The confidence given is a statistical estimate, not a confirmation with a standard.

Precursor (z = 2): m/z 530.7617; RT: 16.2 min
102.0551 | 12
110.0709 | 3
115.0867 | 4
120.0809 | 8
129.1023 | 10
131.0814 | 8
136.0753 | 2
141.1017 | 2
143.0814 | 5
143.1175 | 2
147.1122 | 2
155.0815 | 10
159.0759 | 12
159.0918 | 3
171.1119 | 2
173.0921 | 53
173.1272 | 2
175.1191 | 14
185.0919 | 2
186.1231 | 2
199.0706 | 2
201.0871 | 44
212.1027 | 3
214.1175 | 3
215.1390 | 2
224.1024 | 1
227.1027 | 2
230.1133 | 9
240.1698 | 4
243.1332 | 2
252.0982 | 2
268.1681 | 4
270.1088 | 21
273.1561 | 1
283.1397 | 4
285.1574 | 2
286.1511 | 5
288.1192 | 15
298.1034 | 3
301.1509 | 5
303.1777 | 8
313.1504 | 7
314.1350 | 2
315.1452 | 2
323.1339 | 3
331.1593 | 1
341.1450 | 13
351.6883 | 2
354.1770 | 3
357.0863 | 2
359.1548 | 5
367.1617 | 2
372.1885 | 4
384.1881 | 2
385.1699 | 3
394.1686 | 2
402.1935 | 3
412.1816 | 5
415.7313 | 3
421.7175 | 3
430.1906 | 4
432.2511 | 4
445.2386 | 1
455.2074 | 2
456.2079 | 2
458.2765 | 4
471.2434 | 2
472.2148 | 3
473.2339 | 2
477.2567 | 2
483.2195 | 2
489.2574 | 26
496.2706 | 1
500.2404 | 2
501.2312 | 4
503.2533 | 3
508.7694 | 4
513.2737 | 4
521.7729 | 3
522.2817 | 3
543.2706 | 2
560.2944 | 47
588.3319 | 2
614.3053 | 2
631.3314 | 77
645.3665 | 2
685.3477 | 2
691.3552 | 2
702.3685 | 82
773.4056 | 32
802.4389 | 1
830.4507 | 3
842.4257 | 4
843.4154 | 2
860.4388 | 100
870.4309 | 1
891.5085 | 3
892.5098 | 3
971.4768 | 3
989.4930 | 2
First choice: AESAAAAWQR - 99%
Modified residues: none
Formula: C45H69N15O15
Calculated mass: 1059.5098 Da
Explained intensity: 80%
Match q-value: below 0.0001
Protein: Tetratricopeptide TPR_2 repeat protein (Amuc_1240, B2URI0)
Protein positions: 483-492
Order not shown by the fragments: A1-E2
Marked peaks:
* 102.0551 = imm E
* 115.0867 = internal AA-28
* 131.0814 = internal SA-28
* 143.0814 = internal AA
* 159.0759 = internal SA
* 159.0918 = imm W
* 173.0921 = a2
* 175.1191 = y1
* 201.0871 = b2
* 212.1027 = internal SAA-18
* 214.1175 = internal AAA
* 230.1133 = internal SAA
* 270.1088 = b3-18
* 285.1574 = internal AAAA
* 286.1511 = y2-17
* 288.1192 = b3
* 301.1509 = internal SAAA
* 303.1777 = y2
* 315.1452 = internal WQ
* 331.1593 = a4
* 341.1450 = b4-18
* 351.6883 = y6^2
* 359.1548 = b4
* 412.1816 = b5-18
* 421.7175 = y8-18^2
* 430.1906 = b5
* 471.2434 = y3-18
* 473.2339 = a6
* 483.2195 = b6-18
* 489.2574 = y3
* 501.2312 = b6
* 543.2706 = y4-17
* 560.2944 = y4
* 614.3053 = y5-17
* 631.3314 = y5
* 685.3477 = y6-17
* 702.3685 = y6
* 773.4056 = y7
* 842.4257 = y8-18
* 843.4154 = y8-17
* 860.4388 = y8
* 971.4768 = y9-18

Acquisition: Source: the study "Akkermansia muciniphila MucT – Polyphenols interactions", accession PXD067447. The sample comes from Akkermansia muciniphila ATCC BAA-835. Sample conditions: strain: MucT (ATCC BAA-835); material: cells; medium: basal medium; treatment: vehicle control; time: 12 h. Enzymatic digestion was performed using trypsin. MS2 spectra: HCD, acquired on Orbitrap Exploris 480.